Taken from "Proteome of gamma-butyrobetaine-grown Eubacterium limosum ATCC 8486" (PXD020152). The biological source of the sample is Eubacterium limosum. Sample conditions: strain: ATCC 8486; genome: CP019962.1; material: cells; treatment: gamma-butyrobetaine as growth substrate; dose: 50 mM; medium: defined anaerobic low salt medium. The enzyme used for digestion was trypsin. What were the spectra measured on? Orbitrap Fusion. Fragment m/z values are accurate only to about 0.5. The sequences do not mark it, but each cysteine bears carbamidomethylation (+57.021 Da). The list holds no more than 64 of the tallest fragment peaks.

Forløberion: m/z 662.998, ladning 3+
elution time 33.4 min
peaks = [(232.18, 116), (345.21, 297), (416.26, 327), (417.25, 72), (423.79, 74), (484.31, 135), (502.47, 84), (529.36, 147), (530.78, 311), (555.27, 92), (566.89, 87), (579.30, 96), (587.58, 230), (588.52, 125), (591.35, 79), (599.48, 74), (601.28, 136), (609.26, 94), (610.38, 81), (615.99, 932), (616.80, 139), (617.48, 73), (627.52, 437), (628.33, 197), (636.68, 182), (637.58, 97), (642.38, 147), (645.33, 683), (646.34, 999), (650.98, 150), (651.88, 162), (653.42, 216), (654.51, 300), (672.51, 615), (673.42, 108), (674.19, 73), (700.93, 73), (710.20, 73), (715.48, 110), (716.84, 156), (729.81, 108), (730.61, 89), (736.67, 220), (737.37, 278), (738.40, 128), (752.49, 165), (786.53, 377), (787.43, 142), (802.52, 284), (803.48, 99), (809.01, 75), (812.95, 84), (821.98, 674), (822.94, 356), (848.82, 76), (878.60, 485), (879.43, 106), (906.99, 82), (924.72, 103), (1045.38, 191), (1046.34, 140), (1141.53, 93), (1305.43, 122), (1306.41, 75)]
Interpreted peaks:
232.18,y2
345.21,y3
416.26,y4
417.25,y4 iso1
423.79,y8++
484.31,b5
529.36,y5
555.27,b6
636.68,b13++
642.38,a7
715.48,y7
716.84,y14++
729.81,b15++
752.49,y15++
786.53,b16++
809.01,y16++
812.95,b17-H2O++
821.98,b17++
878.60,b18++
906.99,b19++
1141.53,b12
Sequence: AGEIIADGPSTEMGELALGR
Probability correct: 90%
Modifications: none
Share of listed intensity explained: 30%
Cleavages seen: 10 of 19
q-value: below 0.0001
Protein: DNA-directed RNA polymerase subunit beta (rpoB, A0AAC9W5P9)
Position in protein: 759-778
Residues whose order the peaks leave open: A1-I4, D7-E12, G14-E15